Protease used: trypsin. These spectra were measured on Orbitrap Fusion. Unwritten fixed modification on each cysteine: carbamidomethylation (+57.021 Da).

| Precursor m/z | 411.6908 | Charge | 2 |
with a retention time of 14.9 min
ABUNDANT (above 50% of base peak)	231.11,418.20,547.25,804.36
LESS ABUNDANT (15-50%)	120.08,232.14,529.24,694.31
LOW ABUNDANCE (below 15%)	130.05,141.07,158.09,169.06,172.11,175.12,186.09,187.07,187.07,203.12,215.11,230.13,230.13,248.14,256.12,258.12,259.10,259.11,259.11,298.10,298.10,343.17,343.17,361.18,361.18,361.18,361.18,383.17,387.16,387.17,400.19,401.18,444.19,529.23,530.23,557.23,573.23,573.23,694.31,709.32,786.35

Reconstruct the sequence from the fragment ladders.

The neutral mass calculated from the precursor m/z 411.6908 and charge 2+ is 821.367 Da.

y series, read from the C-terminus, starting from water plus a proton (19.018):
y1 175.12: +156.10 = R
y2 232.14: +57.02 = G
y3 361.18: +129.04 = E
y4 418.20: +57.02 = G
y5 547.25: +129.05 = E
y6 694.31: +147.06 = F
Gap from the last y ion to MH+: 128.06 = Q

The peptide matched here is QFEGEGR; its mass is calculated as 821.367 Da.

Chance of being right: 0.99
Assigned peaks: 120.08 -> F immonium | 158.09 -> y1-NH3 | 169.06 -> internal-EG-H2O | 175.12 -> y1 | 187.07 -> internal-EG | 215.11 -> y2-NH3 | 232.14 -> y2 | 248.14 -> a2 | 258.12 -> b2-H2O | 259.11 -> b2-NH3 | 343.17 -> y3-H2O | 361.18 -> y3 | 387.17 -> b3-H2O | 400.19 -> y4-H2O | 401.18 -> y4-NH3 | 418.20 -> y4 | 444.19 -> b4-H2O | 529.24 -> y5-H2O | 547.25 -> y5 | 573.23 -> b5-H2O | 694.31 -> y6